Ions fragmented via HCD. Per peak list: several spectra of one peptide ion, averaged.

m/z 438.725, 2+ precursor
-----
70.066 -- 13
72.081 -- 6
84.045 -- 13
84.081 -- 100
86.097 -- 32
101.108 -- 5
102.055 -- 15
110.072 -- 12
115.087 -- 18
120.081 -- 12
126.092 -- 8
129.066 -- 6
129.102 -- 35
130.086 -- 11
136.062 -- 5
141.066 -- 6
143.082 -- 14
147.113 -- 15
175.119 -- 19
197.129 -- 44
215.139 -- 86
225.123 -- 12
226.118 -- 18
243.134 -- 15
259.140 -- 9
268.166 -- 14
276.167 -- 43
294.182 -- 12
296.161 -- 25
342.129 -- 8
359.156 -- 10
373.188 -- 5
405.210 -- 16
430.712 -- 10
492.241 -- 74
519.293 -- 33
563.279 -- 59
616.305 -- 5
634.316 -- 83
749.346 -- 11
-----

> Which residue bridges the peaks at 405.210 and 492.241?
The residue matching the gap of 87.031 is serine (S), residue mass 87.032.

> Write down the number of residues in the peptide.
The peptide has 8 residues.

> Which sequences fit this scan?
ELAASETR [0.99]

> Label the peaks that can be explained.
mz,ion
84.05,immonium E-H2O
86.10,immonium L/I
102.06,a1
115.09,int. AA-CO
143.08,int. AA
175.12,y1
215.14,a2
225.12,b2-H2O
243.13,b2
259.14,y2-NH3
276.17,y2
296.16,b3-H2O
359.16,int. AASE
405.21,y3
492.24,y4
563.28,y5
616.31,y6-H2O
634.32,y6

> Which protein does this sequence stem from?
Phage shock protein C (pspC, P0AFN2), residues 90 to 97.

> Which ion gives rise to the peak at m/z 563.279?
m/z 563.279 is labelled y5, which refers to the last 5 residues (ASETR), charge 1+.

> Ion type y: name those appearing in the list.
y1, y2, y3, y4, y5 and y6.

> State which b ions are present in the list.
b2.